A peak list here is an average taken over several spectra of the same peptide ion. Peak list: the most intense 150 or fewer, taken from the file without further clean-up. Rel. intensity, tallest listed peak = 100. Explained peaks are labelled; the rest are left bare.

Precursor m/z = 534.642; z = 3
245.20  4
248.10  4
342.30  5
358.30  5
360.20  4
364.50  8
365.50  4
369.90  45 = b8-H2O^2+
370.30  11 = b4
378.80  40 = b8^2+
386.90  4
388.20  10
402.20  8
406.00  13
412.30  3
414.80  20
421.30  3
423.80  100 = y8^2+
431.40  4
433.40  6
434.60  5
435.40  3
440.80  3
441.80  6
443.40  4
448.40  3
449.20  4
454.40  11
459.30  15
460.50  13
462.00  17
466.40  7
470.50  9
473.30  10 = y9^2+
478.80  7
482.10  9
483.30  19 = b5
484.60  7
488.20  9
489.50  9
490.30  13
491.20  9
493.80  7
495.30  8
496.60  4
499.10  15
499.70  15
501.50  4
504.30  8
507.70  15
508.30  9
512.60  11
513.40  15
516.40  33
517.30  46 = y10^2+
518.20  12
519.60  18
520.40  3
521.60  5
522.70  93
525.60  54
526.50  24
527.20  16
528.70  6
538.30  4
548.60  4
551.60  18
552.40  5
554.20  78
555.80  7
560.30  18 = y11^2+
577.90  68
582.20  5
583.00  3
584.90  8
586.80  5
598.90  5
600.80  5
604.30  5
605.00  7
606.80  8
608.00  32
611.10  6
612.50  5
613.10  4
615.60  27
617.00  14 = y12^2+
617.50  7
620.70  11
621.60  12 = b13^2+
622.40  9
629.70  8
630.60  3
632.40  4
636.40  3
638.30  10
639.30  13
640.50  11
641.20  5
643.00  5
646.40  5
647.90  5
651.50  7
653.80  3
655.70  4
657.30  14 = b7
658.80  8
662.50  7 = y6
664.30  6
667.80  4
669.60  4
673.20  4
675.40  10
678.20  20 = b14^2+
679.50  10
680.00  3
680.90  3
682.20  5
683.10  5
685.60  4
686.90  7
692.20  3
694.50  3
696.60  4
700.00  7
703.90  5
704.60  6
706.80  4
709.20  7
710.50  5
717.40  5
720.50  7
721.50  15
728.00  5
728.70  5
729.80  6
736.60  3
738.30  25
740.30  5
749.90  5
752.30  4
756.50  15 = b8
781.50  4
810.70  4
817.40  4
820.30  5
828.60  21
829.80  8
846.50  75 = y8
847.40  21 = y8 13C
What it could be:
- AANIISSVPSTSLLTK	90%
Modified residues: none
Explained intensity: 26%
From protein: ATP synthase subunit 4, mitochondrial (atp4, O94373)

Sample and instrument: Sample from Schizosaccharomyces pombe. Fragment ions were generated by CID. Expect fragment mass errors of up to 0.5 m/z.